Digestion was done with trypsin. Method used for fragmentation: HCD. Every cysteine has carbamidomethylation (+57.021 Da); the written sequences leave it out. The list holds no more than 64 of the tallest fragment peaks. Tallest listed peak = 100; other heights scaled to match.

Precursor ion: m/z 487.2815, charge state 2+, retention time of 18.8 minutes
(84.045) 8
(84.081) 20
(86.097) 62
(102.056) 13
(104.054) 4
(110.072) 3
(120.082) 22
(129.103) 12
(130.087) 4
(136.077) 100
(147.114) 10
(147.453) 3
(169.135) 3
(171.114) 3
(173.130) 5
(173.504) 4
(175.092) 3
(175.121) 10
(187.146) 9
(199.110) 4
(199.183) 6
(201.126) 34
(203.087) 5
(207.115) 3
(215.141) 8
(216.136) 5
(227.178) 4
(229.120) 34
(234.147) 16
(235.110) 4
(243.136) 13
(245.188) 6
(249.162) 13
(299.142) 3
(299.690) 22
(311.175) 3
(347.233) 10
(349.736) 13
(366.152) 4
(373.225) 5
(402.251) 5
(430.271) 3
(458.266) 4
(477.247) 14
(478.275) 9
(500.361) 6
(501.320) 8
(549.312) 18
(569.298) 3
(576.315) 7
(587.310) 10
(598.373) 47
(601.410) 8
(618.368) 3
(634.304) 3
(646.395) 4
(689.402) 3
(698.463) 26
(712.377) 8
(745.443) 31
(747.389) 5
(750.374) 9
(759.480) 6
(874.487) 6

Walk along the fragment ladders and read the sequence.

The 2+ precursor at m/z 487.2815 corresponds to a neutral mass of 972.548 Da.

In the y series, reading runs from the C-terminus and begins at water plus a proton (19.018):
y1 175.121: +156.103 = R
y3 402.251: +227.130 = a gap that may be A + R, or L/I + N, or Q + V (this step gives no order)
y4 501.320: +99.069 = V
y5 598.373: +97.053 = P
y6 745.443: +147.070 = F
y7 874.487: +129.044 = E
The whole peptide (MH+) lies 99.07 above the last y ion, matching V

Together the steps give VEFPV{227.130}R, with each open stretch written as its mass.

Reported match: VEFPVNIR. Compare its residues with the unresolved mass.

NI accounts for the 227.130 gap (calc. 227.127).
The whole peptide comes to 972.539 Da, against 972.548 measured.

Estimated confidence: 0.99
Matched peaks: 84.045: immonium E-H2O, 86.097: immonium L/I, 102.056: immonium E, 120.082: immonium F, 175.121: y1, 201.126: a2, 229.120: b2, 299.690: y5^2, 311.175: int PVN, 373.225: y6^2, 402.251: y3, 478.275: parent-H2O^2, 501.320: y4, 598.373: y5, 745.443: y6, 874.487: y7